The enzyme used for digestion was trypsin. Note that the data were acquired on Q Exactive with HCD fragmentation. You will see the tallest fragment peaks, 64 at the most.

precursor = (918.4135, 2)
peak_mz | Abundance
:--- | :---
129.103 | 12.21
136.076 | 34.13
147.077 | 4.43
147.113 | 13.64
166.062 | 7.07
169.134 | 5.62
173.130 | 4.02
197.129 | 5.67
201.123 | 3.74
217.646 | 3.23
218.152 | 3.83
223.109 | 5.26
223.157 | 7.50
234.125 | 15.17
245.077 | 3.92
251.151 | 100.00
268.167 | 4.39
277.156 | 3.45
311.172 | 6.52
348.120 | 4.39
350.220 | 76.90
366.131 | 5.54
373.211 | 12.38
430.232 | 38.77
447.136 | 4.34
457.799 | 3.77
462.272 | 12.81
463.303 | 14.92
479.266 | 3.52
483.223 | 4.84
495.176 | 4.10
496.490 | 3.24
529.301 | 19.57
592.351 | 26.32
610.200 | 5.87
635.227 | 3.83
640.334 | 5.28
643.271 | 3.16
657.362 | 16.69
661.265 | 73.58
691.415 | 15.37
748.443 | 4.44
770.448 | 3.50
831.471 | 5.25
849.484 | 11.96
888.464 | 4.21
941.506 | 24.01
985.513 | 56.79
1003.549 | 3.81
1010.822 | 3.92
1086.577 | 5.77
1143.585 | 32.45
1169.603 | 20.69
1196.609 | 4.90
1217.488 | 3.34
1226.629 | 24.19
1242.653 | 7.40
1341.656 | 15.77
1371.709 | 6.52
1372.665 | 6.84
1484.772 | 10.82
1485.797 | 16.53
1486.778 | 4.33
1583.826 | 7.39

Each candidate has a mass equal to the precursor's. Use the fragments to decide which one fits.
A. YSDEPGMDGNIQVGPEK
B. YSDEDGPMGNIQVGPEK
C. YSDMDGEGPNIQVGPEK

B, which is YSDEDGPMGNIQVGPEK. Matching b and y ions: 10 for A, 13 for B and 7 for C.

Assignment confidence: almost certain, 99%
Interpreted peaks: 147.113 y1; 373.211 y3; 430.232 y4; 529.301 y5; 657.362 y6; 770.448 y7; 941.506 y9; 1169.603 y11; 1226.629 y12; 1341.656 y13; 366.131 b3; 495.176 b4; 610.200 b5; 129.103 y1-H2O; 640.334 y6-NH3; 348.120 b3-H2O; 223.109 a2; 447.136 int. SDED; 136.076 immonium Y